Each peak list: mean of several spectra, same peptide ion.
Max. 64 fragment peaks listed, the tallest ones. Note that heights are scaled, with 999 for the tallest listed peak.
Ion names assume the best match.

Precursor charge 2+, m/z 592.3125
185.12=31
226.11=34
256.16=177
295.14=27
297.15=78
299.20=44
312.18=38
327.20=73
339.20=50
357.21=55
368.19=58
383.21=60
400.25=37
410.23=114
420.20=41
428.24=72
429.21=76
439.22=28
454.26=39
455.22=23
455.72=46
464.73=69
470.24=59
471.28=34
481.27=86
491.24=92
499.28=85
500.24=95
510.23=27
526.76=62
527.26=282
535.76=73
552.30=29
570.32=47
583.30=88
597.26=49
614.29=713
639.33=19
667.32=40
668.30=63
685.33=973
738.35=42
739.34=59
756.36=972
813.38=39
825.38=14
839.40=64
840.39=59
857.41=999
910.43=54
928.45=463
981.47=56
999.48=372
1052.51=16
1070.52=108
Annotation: 185.12 b2 | 256.16 b3 | 295.14 y2-NH3 | 299.20 a4 | 312.18 y2 | 327.20 b4 | 383.21 y3 | 400.25 a5 | 410.23 b5-H2O | 420.20 y9-H2O++ | 428.24 b5 | 429.21 y9++ | 455.72 y10-H2O++ | 464.73 y10++ | 470.24 y4 | 471.28 a6 | 481.27 b6-H2O | 491.24 y11-H2O++ | 499.28 b6 | 500.24 y11++ | 510.23 y5-NH3 | 526.76 y12-H2O++ | 527.26 y5 | 535.76 y12++ | 552.30 b7-H2O | 570.32 b7 | 583.30 precursor-H2O++ | 597.26 y6-NH3 | 614.29 y6 | 639.33 b8-H2O | 667.32 y7-H2O | 668.30 y7-NH3 | 685.33 y7 | 738.35 y8-H2O | 739.34 y8-NH3 | 756.36 y8 | 839.40 y9-H2O | 840.39 y9-NH3 | 857.41 y9 | 910.43 y10-H2O | 928.45 y10 | 981.47 y11-H2O | 999.48 y11 | 1052.51 y12-H2O | 1070.52 y12
Shortlist:
1. LAAATAASGSAHR (0.99)
Mods: none | Formula: C48H82N18O17 | Calculated monoisotopic mass: 1182.6105 Da | Explained intensity: 94% | Bond coverage: 11 of 12

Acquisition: In terms of species, the sample is from Zea mays. Fragmentation by CID.